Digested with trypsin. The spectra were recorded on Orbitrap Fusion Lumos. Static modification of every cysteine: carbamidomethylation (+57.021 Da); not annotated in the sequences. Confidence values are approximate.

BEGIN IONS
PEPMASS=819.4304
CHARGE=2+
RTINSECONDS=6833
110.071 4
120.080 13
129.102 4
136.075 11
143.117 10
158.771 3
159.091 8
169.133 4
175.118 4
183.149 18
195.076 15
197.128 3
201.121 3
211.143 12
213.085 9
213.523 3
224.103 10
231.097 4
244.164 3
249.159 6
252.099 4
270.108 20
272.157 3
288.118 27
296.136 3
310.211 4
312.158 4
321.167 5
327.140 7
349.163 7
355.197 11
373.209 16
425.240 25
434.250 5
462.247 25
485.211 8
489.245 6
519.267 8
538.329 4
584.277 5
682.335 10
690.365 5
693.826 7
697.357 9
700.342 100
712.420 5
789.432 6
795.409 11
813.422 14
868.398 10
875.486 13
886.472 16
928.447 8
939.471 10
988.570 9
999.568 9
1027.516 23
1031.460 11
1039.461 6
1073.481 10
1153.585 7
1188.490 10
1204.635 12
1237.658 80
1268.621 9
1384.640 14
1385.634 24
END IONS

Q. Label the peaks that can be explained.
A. 110.071 = immonium H, 136.075 = immonium Y, 213.085 = b2-H2O, 231.097 = b2, 270.108 = b3-H2O, 288.118 = b3, 310.211 = internal PIV, 349.163 = internal PGGH, 425.240 = internal PIVD, 462.247 = internal PGGHL, 489.245 = y4, 519.267 = internal PGGHLG, 700.342 = y7, 813.422 = y8, 928.447 = y9, 1027.516 = y10, 1237.658 = y12

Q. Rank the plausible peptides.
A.
1) ETGIPIVDIPGGHLGY, 99%